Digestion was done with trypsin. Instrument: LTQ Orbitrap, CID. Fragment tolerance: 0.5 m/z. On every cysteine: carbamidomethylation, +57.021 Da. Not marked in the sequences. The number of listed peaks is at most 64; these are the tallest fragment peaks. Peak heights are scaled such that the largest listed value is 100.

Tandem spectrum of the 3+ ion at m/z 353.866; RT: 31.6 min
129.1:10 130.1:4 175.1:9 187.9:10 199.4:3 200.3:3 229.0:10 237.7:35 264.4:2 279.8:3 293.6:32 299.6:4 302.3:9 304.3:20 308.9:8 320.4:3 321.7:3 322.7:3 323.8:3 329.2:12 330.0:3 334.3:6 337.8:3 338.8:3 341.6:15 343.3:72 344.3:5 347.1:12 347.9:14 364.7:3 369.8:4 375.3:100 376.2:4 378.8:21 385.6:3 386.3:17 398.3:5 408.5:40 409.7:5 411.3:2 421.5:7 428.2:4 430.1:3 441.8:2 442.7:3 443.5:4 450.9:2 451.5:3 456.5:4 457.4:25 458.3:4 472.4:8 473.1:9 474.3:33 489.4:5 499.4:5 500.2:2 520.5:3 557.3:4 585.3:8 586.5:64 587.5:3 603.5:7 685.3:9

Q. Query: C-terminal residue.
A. It is arginine (R).

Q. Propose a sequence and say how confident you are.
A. {"KASVAEVAER": "99%"}

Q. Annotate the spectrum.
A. 375.3 is y3; 343.3 is b7 2+; 586.5 is b6; 237.7 is y4 2+; 474.3 is y4; 293.6 is b6 2+; 457.4 is b5; 378.8 is b8 2+; 304.3 is y2; 386.3 is b4; 347.9 is parent-H2O 3+; 175.1 is y1; 685.3 is b7; 302.3 is y5 2+; 376.2 is y3 isotope; 458.3 is b5 isotope; 337.8 is y6 2+; 587.5 is b6 isotope

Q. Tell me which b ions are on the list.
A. b4, b5, b6, b7 and b8.